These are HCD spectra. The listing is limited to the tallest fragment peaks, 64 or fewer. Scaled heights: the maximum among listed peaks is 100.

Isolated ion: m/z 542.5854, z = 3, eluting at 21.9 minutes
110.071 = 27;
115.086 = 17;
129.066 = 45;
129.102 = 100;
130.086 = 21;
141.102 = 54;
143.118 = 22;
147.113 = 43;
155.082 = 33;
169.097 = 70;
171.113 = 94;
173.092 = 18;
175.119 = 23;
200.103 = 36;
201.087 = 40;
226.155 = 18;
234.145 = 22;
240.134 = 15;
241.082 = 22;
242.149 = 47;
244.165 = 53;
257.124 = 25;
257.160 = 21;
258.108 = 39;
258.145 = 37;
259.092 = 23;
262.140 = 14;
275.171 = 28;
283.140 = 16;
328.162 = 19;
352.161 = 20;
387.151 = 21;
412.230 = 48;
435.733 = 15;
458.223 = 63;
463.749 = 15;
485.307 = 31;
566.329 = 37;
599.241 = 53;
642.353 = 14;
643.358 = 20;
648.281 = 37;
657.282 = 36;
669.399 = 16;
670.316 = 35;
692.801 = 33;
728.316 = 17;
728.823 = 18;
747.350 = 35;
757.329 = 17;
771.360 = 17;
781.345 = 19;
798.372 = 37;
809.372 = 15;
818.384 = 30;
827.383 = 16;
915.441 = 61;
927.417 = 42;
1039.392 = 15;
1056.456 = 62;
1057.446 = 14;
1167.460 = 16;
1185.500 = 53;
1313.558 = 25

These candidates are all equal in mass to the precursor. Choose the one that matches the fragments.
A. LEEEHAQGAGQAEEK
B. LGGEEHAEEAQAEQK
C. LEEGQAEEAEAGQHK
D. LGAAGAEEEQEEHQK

Candidate D. The matched b and y ions number 1 for A, 4 for B, 3 for C and 14 for D.

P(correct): 99%
Peak labels: H immonium (110.071) | y1-H2O (129.102) | y1-NH3 (130.086) | a2 (143.118) | y1 (147.113) | b2 (171.113) | int(GAA) (200.103) | b3 (242.149) | int(GAAG) (257.124) | y2-H2O (257.160) | int(GAE) (258.108) | y2-NH3 (258.145) | y2 (275.171) | int(EEQ) (387.151) | y3 (412.230) | y11-H2O^2+ (648.281) | y11^2+ (657.282) | y5 (670.316) | y12^2+ (692.801) | y13^2+ (728.316) | y13^2+ M+1 (728.823) | y6-NH3 (781.345) | y6 (798.372) | y7 (927.417) | y8 (1056.456) | y9 (1185.500) | y11 (1313.558)